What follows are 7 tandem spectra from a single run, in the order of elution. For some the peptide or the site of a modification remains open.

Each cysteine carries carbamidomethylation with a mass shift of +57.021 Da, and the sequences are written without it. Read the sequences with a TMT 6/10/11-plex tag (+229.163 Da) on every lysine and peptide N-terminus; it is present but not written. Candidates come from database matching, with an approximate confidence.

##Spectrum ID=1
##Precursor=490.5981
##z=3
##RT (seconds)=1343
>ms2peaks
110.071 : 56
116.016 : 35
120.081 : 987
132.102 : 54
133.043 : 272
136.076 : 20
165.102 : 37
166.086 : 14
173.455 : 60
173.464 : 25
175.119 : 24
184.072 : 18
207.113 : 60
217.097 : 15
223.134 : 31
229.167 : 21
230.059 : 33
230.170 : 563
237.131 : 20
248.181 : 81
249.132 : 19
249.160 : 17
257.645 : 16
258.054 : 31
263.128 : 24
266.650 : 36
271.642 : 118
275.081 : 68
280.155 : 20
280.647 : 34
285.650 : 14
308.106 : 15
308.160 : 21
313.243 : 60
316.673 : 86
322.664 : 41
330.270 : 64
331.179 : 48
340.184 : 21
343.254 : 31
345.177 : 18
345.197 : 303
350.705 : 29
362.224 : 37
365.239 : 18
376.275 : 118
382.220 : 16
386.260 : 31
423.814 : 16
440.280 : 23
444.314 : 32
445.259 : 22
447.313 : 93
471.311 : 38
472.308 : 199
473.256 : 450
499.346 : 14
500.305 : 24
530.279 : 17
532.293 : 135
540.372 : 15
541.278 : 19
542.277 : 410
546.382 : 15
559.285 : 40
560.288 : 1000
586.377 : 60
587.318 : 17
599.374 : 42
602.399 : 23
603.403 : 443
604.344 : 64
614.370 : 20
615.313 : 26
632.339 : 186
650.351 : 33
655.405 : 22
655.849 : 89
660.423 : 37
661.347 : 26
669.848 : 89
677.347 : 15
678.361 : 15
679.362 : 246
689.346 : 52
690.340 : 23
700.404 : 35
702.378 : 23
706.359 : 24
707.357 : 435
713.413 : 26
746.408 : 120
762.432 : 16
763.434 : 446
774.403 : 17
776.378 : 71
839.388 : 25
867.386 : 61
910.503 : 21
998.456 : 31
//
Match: N[Deamidated]QSFCNKI (very high)
Cleavages seen: 6 of 7 | Protein's organism: Homo sapiens | Neutral mass: 1468.772 Da
Peaks accounted for: 560.288 is b3, 120.081 is imm. F, 230.170 is cleaved tag, 473.256 is b2, 763.434 is y4, 603.403 is y3, 707.357 is b4, 542.277 is b3-18, 345.197 is b1, 133.043 is imm. C(cam), 679.362 is a4, 472.308 is NK internal, 632.339 is CNK internal, 532.293 is a3, 746.408 is y4-17, 669.848 is b7^2, 275.081 is CN internal, 867.386 is b5, 586.377 is y3-17, 132.102 is y1, 689.346 is b4-18, 444.314 is NK-28 internal, 839.388 is a5, 445.259 is a2, 910.503 is y5, 382.220 is y4^2, 308.106 is FC internal

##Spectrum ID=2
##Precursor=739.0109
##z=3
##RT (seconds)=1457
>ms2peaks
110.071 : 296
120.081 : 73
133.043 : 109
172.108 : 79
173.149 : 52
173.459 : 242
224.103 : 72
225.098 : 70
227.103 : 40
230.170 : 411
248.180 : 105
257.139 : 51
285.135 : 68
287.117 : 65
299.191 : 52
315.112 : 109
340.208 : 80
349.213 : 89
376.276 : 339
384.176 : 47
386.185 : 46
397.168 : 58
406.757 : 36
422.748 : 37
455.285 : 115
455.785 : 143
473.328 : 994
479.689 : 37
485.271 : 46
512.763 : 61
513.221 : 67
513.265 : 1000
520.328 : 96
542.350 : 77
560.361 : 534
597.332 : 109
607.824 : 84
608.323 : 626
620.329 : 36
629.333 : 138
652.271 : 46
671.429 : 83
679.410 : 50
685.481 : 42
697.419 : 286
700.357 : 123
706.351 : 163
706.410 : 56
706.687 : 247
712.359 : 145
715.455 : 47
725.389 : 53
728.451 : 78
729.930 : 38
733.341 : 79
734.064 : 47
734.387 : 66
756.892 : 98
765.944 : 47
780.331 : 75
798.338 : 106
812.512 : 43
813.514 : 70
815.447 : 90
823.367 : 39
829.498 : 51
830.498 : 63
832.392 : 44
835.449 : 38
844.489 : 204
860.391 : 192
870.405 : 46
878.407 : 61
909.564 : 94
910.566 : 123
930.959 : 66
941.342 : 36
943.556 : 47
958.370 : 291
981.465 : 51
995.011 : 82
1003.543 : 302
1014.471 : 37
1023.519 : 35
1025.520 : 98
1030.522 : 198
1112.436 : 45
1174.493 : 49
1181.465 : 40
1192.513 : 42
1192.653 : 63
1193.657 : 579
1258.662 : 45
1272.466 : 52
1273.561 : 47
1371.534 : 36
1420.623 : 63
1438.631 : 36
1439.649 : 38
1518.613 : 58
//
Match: S[Phospho]WSQCPGCVFHSPK (very high)
Cleavages seen: 10 of 13 | Protein's organism: Homo sapiens | Neutral mass: 2214.011 Da
Peaks accounted for: 473.328 is y2, 560.361 is y3, 230.170 is cleaved tag, 376.276 is y1, 110.071 is imm. H, 958.370 is b5, 697.419 is y4, 706.687 is prec-98^3 13C, 844.489 is y5, 860.391 is b5-98, 706.351 is prec-98^3, 629.333 is y9^2, 700.357 is b4-98, 315.112 is CPG internal, 133.043 is imm. C(cam), 798.338 is b4, 349.213 is y4^2, 340.208 is y4-18^2, 733.341 is prec-17^3, 542.350 is y3-18, 780.331 is b4-18, 120.081 is imm. F, 1420.623 is b10-98, 397.168 is b1, 1518.613 is b10, 1272.466 is b8, 679.410 is y4-18, 1174.493 is b8-98, 943.556 is y6, 1273.561 is b9-98, 652.271 is b3-18, 485.271 is b2-98, 1112.436 is b7, 1014.471 is b7-98, 422.748 is y5^2, 941.342 is b5-17, 620.329 is y9-18^2, 1371.534 is b9

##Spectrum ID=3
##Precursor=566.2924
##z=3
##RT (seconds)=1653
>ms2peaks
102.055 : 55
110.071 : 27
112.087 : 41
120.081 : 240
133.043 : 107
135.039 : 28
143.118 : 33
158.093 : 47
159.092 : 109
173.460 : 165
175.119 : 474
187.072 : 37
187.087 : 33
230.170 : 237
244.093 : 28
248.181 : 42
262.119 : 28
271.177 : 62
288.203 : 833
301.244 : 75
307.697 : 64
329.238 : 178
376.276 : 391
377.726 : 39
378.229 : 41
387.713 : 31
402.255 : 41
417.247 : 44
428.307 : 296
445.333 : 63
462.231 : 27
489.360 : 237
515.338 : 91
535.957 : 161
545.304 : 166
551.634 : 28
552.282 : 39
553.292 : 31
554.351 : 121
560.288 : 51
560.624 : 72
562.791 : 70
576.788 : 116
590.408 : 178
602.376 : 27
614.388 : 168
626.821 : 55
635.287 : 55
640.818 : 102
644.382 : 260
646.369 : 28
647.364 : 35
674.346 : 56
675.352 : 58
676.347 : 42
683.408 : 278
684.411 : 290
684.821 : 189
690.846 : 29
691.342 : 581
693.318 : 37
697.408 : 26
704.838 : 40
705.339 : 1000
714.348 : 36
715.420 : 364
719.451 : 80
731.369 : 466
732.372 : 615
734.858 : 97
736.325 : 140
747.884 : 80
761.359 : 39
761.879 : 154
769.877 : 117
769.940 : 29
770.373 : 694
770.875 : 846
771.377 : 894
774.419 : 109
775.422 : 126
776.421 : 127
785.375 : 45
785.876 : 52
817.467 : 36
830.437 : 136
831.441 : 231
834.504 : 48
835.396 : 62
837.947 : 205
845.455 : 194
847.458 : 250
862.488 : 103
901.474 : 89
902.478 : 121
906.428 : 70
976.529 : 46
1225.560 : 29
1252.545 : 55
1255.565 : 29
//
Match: no confident match
Neutral mass: 1695.855 Da

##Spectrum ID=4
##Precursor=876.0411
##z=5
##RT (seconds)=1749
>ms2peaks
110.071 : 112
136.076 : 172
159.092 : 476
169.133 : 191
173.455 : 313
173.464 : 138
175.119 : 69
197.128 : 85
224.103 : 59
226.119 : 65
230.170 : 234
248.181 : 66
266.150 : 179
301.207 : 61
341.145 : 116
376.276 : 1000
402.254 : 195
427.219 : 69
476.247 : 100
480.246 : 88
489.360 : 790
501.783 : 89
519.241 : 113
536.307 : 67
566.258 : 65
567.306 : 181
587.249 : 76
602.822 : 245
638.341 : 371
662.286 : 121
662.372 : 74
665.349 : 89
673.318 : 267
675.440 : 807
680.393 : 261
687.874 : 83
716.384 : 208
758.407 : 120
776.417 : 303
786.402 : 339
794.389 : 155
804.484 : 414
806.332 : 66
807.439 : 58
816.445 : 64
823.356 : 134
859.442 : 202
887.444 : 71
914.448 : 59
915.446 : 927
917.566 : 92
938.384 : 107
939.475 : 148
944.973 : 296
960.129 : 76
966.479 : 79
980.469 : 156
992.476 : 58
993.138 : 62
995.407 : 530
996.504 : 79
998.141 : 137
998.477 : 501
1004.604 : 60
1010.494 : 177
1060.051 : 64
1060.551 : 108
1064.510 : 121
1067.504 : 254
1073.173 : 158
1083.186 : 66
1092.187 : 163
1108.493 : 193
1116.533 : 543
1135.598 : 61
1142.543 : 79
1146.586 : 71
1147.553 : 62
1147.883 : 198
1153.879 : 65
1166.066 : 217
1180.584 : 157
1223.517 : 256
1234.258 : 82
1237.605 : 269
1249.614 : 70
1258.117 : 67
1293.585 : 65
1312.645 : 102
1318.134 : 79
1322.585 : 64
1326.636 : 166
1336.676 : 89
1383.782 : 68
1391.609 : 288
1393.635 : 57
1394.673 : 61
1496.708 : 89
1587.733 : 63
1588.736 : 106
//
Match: ATPYNYPVPVRDDGNMPDVPSHPQDPQGPSLEWLK at M+1 (high)
Cleavages seen: 22 of 34 | Protein's organism: Homo sapiens | Neutral mass: 4375.169 Da (M+1 peak)
Peaks accounted for: 376.276 is y1, 675.440 is y3, 489.360 is y2, 1116.533 is b18^2, 998.477 is b25^3 13C, 159.092 is imm. W, 804.484 is y4, 776.417 is b5, 944.973 is b15^2, 230.170 is cleaved tag, 1166.066 is b19^2, 859.442 is b13^2, 402.254 is b2, 169.133 is PV-28 internal, 1010.494 is b16^2, 136.076 is imm. Y, 1326.636 is b22^2, 1092.187 is b28^3, 1073.173 is b27^3, 939.475 is b6, 998.141 is b25^3, 662.286 is PSHPQD internal, 758.407 is b5-18, 341.145 is PQD internal, 110.071 is imm. H, 917.566 is y5, 1496.708 is b25^2, 197.128 is PV internal, 1234.258 is b32^3, 1318.134 is b22-17^2, 662.372 is b4, 427.219 is PSLE internal, 1383.782 is y10, 1258.117 is b21^2, 566.258 is PQDPQ internal, 226.119 is PQ internal, 301.207 is b1, 1135.598 is b8, 1004.604 is y6

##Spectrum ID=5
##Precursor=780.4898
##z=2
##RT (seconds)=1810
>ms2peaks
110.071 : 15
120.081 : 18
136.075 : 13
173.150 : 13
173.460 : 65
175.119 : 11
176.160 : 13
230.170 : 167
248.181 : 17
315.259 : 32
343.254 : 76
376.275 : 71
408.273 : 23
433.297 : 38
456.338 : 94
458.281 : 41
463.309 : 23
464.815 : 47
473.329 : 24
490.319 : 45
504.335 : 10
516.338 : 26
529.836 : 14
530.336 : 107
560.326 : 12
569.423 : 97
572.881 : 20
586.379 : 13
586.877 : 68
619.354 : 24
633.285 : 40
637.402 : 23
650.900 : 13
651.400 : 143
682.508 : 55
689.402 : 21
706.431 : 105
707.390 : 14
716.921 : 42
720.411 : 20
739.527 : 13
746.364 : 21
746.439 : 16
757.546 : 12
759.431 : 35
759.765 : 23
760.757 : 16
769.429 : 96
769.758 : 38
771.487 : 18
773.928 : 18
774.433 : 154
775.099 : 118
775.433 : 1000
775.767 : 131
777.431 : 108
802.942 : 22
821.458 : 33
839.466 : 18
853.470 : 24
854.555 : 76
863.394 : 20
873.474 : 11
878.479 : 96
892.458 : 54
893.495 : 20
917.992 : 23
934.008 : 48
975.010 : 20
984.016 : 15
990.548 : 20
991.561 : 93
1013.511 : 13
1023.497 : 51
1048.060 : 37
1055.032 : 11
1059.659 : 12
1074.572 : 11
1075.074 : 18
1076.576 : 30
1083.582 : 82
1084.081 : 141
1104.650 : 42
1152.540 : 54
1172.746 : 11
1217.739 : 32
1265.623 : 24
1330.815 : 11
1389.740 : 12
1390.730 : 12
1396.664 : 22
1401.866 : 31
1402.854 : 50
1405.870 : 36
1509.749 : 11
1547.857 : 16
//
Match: LLLIGN[Deamidated]SSVGK (very low); else LLIIGN[Deamidated]SSVGK (very low); else ILIIGN[Deamidated]SSVGK (very low)
Neutral mass: 1558.965 Da
Peaks accounted for under the best match: 230.170 is cleaved tag, 706.431 is y5, 569.423 is b3, 878.479 is y7, 456.338 is b2, 991.561 is y8, 343.254 is b1, 854.555 is b6, 376.275 is y1, 682.508 is b4, 1104.650 is y9, 433.297 is y2, 821.458 is y6, 1217.739 is y10, 315.259 is a1, 689.402 is y5-17, 771.487 is prec-18^2, 739.527 is b5

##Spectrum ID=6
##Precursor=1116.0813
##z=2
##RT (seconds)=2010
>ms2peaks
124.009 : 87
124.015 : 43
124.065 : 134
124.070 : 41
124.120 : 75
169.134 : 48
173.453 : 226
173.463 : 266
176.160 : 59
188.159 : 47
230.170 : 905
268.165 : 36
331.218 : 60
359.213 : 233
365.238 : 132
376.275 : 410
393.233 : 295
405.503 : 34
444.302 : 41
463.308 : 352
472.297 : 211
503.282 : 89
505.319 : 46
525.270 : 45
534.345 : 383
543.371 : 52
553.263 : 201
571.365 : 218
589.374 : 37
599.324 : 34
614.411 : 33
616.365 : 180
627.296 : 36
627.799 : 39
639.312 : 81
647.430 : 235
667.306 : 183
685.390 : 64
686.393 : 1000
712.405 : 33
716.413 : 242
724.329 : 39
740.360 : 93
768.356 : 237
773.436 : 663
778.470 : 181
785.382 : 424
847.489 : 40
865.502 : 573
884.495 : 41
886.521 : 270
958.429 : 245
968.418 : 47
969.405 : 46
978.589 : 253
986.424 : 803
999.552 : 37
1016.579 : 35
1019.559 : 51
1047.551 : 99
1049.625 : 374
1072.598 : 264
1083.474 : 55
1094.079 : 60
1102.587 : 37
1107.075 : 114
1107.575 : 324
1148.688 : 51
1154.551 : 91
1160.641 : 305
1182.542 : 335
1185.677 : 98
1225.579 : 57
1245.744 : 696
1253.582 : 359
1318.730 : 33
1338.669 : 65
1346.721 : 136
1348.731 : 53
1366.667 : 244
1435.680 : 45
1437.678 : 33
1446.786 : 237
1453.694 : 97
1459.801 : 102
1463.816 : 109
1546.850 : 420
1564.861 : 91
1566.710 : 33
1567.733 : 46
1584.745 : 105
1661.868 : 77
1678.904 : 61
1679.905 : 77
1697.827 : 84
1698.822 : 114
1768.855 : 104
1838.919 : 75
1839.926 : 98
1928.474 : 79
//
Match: YCNTW[Dioxidation]PVAISMLASK (high)
Cleavages seen: 14 of 14 | Protein's organism: Homo sapiens | Neutral mass: 2230.148 Da
Peaks accounted for: 230.170 is cleaved tag, 986.424 is b5, 1245.744 is y10, 865.502 is y6, 1546.850 is y12-18, 376.275 is y1, 534.345 is y3, 1049.625 is y8, 1253.582 is b8, 463.308 is y2, 1182.542 is b7, 1107.575 is prec-17^2, 393.233 is b1, 978.589 is y7, 958.429 is a5, 1366.667 is b9, 768.356 is b4, 1446.786 is y11-17, 647.430 is y4, 553.263 is b2, 667.306 is b3, 778.470 is y5, 365.238 is a1, 1698.822 is b12 13C, 1107.075 is prec-18^2, 1463.816 is y11, 1584.745 is b11, 1768.855 is b13, 1839.926 is y14 13C, 1453.694 is b10, 740.360 is a4, 1564.861 is y12, 1154.551 is a7, 1697.827 is b12, 639.312 is a3, 1661.868 is y13-17, 1679.905 is y13 13C, 1838.919 is y14, 1338.669 is a9, 1678.904 is y13, 1083.474 is b6, 1148.688 is y9, 968.418 is b5-18, 969.405 is b5-17, 525.270 is a2, 1435.680 is b10-18, 847.489 is y6-18, 268.165 is PVA internal, 599.324 is PVAISM internal

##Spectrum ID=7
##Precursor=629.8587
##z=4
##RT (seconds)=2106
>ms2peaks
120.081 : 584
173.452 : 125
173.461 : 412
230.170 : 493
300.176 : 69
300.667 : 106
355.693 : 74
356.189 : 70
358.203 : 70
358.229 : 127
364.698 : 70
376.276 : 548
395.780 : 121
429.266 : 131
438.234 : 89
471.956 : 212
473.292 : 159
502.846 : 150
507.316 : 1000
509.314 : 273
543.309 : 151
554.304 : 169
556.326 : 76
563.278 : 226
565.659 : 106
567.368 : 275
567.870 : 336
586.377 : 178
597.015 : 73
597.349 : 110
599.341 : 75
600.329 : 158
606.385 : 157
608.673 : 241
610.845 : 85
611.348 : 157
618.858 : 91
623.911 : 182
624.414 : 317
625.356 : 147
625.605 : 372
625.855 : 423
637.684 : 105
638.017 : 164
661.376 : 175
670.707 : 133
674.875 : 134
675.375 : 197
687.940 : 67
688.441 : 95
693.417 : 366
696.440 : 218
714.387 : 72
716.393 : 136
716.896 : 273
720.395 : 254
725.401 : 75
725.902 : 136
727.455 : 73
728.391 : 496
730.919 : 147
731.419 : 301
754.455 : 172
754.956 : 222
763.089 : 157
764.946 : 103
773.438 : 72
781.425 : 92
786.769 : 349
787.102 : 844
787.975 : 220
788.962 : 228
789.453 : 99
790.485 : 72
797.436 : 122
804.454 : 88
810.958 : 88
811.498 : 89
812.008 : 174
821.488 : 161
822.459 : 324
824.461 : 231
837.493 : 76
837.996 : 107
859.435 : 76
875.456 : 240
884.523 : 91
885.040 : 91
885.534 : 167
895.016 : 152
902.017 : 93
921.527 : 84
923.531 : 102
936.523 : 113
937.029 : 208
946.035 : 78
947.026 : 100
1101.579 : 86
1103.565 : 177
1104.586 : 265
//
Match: unassigned
Neutral mass: 2515.406 Da

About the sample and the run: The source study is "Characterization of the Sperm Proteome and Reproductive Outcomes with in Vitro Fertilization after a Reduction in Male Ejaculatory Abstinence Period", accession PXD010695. Species sampled: Homo sapiens. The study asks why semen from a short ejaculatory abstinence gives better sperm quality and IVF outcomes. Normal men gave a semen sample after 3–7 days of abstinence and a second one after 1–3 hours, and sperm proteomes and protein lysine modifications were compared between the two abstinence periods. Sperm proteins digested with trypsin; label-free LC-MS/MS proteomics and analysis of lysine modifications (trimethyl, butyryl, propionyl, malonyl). Conditions of this sample: material: sperm from semen; clinical group: normal. The digest was prepared with trypsin. Setup: Orbitrap Fusion, HCD.